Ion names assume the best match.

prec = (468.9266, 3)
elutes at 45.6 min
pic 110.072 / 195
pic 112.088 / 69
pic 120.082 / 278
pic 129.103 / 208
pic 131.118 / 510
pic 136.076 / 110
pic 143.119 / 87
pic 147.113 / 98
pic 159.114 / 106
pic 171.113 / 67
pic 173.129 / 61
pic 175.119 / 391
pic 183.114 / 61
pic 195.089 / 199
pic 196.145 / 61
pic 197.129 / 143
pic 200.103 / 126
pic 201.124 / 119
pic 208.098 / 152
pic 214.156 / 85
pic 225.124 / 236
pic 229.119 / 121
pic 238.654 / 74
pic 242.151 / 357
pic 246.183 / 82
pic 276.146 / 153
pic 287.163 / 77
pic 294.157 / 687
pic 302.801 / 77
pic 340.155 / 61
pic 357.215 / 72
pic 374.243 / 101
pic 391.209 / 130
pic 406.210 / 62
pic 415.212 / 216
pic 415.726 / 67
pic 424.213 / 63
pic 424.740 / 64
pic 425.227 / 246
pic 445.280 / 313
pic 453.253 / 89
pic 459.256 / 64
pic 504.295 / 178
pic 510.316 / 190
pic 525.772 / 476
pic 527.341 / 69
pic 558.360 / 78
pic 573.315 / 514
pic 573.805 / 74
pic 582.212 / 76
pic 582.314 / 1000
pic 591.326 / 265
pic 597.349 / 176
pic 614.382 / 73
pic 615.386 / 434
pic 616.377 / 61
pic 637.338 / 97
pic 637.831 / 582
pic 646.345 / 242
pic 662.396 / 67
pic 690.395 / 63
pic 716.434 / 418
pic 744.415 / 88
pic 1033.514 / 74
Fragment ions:
ion	m/z
y10^2	582.314
y11-NH3^2	637.831
y10-H2O^2	573.315
y9^2	525.772
y1	175.119
b2	242.151
immonium F	120.082
y11^2	646.345
b2-NH3	225.124
y4-NH3	510.316
y5-NH3	597.349
internal PV	197.129
internal LD	229.119
internal LD-CO	201.124
y11-H2O^2	637.338
y6-NH3	744.415
a2	214.156
y9-NH3	1033.514
y10-NH3^2	573.805
y5	614.382
y4	527.341
immonium R-NH3	112.088
y8-H2O^2	459.256
y7^2	424.740
Candidate: LQLDSSFSPVRR
Assignment confidence: very strong, 99%
Modified residues: none
Monoisotopic mass: 1403.7521 Da
Error: +4.2 ppm
Intensity explained: 47%
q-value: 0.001
Order not shown by the fragments: D4-S5, S6-F7, P9-R11

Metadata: Proteolytic enzyme: trypsin. How were the ions fragmented? By HCD.